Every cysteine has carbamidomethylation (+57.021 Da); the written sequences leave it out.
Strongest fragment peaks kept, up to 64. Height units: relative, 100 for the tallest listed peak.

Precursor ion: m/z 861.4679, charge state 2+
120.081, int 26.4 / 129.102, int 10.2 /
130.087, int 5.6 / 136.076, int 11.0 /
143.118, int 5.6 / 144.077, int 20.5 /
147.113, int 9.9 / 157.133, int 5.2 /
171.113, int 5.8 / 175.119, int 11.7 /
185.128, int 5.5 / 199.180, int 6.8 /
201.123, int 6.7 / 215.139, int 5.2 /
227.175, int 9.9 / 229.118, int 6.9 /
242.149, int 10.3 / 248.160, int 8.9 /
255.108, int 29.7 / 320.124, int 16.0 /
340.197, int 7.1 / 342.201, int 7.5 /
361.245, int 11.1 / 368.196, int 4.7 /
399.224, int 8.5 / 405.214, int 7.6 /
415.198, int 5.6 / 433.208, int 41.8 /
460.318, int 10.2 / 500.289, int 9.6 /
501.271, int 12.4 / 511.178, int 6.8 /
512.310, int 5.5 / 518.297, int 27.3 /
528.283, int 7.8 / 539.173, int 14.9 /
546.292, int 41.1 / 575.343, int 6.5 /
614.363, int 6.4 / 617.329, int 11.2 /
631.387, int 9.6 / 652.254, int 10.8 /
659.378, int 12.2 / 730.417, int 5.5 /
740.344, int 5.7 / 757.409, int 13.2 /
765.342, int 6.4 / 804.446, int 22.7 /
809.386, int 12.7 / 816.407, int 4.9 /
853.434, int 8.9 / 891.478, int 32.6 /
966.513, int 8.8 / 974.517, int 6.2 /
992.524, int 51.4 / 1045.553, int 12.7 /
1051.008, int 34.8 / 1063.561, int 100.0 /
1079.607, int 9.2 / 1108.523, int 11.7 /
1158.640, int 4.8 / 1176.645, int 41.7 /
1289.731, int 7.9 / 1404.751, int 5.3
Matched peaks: 120.081 -> immonium F; 129.102 -> y1-H2O; 130.087 -> y1-NH3; 143.118 -> a2; 147.113 -> y1; 157.133 -> internal IA-CO; 171.113 -> b2; 185.128 -> internal IA; 199.180 -> internal LI-CO; 201.123 -> internal DL-CO; 215.139 -> internal LT; 227.175 -> internal LI; 229.118 -> internal DL; 248.160 -> y2; 320.124 -> internal GFD; 342.201 -> internal DLI; 361.245 -> y3; 399.224 -> internal ADVL; 405.214 -> a4; 415.198 -> b4-H2O; 433.208 -> b4; 460.318 -> y4; 518.297 -> a5; 528.283 -> b5-H2O; 546.292 -> b5; 575.343 -> y5; 659.378 -> b6; 730.417 -> b7; 804.446 -> y8; 891.478 -> y9; 974.517 -> y10-H2O; 992.524 -> y10; 1045.553 -> y11-H2O; 1063.561 -> y11; 1158.640 -> y12-H2O; 1176.645 -> y12; 1289.731 -> y13; 1404.751 -> y14
Interpretation: LGFDLIATSGTADVLTK
Chance of being right: 99%
Other contenders: none
Modifications: none | Formula: C77H128N18O26 | Theoretical neutral mass: 1720.9247 Da | Precursor error: -2.0 ppm | Intensity explained: 67% | Backbone bonds with an ion: 13 of 16 | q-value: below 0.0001 | Neutral mass: 1720.921 Da | Stretches of unproven order: L1-G2, G10-A12

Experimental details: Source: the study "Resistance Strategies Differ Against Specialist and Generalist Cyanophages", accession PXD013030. Conditions of this sample: organism: Synechococcus; treatment: cyanophage infection. Peptides were produced with trypsin as the protease. Tandem mass spectra were obtained on Q Exactive by means of HCD fragmentation.